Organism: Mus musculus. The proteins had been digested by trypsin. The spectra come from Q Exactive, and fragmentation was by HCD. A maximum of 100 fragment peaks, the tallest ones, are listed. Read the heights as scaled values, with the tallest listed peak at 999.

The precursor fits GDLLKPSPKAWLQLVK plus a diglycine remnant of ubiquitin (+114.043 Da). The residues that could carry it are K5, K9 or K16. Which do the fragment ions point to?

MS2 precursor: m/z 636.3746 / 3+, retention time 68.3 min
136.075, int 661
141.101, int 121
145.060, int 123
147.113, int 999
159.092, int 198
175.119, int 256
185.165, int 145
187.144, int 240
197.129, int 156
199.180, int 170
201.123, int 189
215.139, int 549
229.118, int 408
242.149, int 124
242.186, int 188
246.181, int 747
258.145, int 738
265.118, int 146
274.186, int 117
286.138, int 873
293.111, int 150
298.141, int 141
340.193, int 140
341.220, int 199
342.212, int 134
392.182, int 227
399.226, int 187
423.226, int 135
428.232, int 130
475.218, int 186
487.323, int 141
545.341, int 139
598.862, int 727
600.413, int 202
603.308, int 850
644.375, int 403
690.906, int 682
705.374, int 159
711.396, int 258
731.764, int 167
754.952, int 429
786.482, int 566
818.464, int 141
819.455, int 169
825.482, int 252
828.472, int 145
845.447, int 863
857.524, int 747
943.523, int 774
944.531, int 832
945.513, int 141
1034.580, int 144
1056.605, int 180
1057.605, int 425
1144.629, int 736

Modification site K9, peptide GDLLKPSPK[GG]AWLQLVK. There is a fit between y9++ at 598.862, y11++ at 690.906 and b7+ at 711.396 and K9, and none between y9++ at 598.862, y11++ at 690.906 and b7+ at 711.396 and K5. For y1+ at 147.113, y2+ at 246.181 and y7+ at 857.524, K9 gives a match and placement on K16 gives none.

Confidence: near certain, 99%
Peak identities: y1+ 147.11, y2+ 246.18, y4+ 487.32, y5+ 600.41, y6+ 786.48, y7+ 857.52, y9++ 598.86, y11++ 690.91, y12++ 754.95, b3+ 286.14, b4+ 399.23, b7+ 711.40, a2+ 145.06, a3+ 258.15, int. QLV 341.22, int. WLQ 428.23, W immonium 159.09